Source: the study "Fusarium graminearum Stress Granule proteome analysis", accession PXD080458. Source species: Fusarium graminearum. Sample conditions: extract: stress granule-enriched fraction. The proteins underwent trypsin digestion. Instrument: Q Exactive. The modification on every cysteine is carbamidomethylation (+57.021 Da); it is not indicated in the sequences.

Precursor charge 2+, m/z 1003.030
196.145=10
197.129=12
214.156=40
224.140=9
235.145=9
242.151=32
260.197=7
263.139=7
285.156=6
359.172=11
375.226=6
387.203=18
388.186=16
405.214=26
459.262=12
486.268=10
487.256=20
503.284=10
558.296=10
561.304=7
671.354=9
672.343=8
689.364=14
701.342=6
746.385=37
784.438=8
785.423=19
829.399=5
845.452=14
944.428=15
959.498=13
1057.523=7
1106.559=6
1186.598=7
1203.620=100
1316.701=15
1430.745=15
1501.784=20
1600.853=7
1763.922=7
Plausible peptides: {"QIYVANLPFNVGWQDLK": "99%"}
Mods: none; Molecular formula: C95H141N23O25; Theoretical neutral mass: 2004.0469 Da; Intensity explained: 89%; Protein's organism: Gibberella zeae; Neutral mass: 2004.045 Da; Residues the ladder does not order: Q1-I2, L16-K17
Labelled peaks: 214.156 [a(2)], 224.140 [b(2)-H2O], 235.145 [internal YV-CO], 242.151 [b(2)], 260.197 [y(2)], 263.139 [internal YV], 285.156 [internal VAN], 359.172 [internal PFN], 375.226 [y(3)], 387.203 [b(3)-H2O], 388.186 [b(3)-NH3], 405.214 [b(3)], 486.268 [b(4)-H2O], 487.256 [b(4)-NH3], 503.284 [y(4)], 558.296 [b(5)-NH3], 671.354 [b(6)-H2O], 672.343 [b(6)-NH3], 689.364 [b(6)], 701.342 [internal PFNVGW], 746.385 [y(6)], 784.438 [b(7)-H2O], 785.423 [b(7)-NH3], 845.452 [y(7)], 959.498 [y(8)], 1106.559 [y(9)], 1186.598 [y(10)-NH3], 1203.620 [y(10)], 1316.701 [b(12)], 1430.745 [y(12)], 1501.784 [y(13)], 1600.853 [y(14)], 1763.922 [y(15)]